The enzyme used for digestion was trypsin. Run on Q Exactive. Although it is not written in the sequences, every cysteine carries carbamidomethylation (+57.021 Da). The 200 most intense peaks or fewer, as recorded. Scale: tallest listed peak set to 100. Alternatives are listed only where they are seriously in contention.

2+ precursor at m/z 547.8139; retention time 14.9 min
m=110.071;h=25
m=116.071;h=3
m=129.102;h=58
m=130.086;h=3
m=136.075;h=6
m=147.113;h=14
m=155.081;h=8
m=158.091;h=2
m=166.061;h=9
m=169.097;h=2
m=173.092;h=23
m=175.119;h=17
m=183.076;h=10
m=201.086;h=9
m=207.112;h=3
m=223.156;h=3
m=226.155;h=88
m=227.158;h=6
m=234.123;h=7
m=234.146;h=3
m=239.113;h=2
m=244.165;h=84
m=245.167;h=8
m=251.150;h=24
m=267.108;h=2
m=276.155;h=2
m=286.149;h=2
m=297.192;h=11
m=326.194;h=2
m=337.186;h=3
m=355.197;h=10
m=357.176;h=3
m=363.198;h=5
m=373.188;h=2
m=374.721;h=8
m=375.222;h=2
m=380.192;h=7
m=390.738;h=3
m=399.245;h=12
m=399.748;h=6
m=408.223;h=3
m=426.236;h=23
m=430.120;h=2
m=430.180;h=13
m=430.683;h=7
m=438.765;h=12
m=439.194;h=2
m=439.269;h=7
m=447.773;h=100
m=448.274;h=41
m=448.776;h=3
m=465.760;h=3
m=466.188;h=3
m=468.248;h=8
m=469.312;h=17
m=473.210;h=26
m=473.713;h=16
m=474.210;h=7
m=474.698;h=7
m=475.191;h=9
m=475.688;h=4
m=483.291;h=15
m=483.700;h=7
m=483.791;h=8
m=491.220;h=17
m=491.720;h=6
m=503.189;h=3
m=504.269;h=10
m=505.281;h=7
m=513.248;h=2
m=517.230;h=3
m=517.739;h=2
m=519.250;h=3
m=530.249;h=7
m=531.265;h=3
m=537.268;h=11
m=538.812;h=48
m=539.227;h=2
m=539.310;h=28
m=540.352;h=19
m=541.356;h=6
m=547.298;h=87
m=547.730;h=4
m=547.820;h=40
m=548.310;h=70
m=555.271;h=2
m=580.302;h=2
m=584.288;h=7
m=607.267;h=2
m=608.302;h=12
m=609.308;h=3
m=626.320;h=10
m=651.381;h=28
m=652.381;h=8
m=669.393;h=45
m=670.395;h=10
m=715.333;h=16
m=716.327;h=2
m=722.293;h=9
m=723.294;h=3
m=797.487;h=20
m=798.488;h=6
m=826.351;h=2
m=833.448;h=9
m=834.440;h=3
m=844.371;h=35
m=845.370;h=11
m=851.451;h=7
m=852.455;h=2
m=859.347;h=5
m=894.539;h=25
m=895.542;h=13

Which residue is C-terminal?
Residue: lysine (K).

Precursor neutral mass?
1093.613 Da, found by subtracting 1.00728 from the m/z and multiplying the difference by 2.

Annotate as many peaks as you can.
147.11 = y1 +K; 244.17 = y2 +P; 469.31 = y4 +PK; 540.35 = y5 +A; 669.39 = y6 +E; 797.49 = y7 +K; 399.25 = y7++; 894.54 = y8 +P; 447.77 = y8++; 483.29 = y9++ +A; 201.09 = b2 +EA; 426.24 = b4 +PK; 555.27 = b5 +E; 626.32 = b6 +A; 851.45 = b8 +PK; 129.10 = y1-H2O; 130.09 = y1-NH3; 226.16 = y2-H2O; 651.38 = y6-H2O; 326.19 = y6-H2O++; 390.74 = y7-NH3++; 438.77 = y8-H2O++; 183.08 = b2-H2O; 408.22 = b4-H2O; 537.27 = b5-H2O; 608.30 = b6-H2O; 833.45 = b8-H2O; 834.44 = b8-NH3; 465.76 = b9-H2O++; 173.09 = a2; 538.81 = prec-H2O++; 169.10 = internal-AP; 297.19 = internal-APK; 337.19 = internal-PKE-H2O; 355.20 = internal-PKE; 227.16 = y2-H2O iso1; 245.17 = y2 iso1; 399.75 = y7++ iso1; 439.27 = y8-H2O++ iso1; 448.27 = y8++ iso1; 448.78 = y8++ iso2; 483.79 = y9++ iso1; 539.31 = prec-H2O++ iso1; 541.36 = y5 iso1; 609.31 = b6-H2O iso1; 652.38 = y6-H2O iso1; 670.40 = y6 iso1; 798.49 = y7 iso1; 852.46 = b8 iso1; 895.54 = y8 iso1

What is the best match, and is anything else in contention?
EAPKEAPKPK
Assignment confidence: secure

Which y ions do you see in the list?
y1, y2, y4, y5, y6, y7, y8 and y9.

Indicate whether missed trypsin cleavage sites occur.
Yes: after K4 (1 in all).

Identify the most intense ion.
m/z: 447.773 | Ion: y8++ | Description: the last 8 residues (PKEAPKPK), charge 2+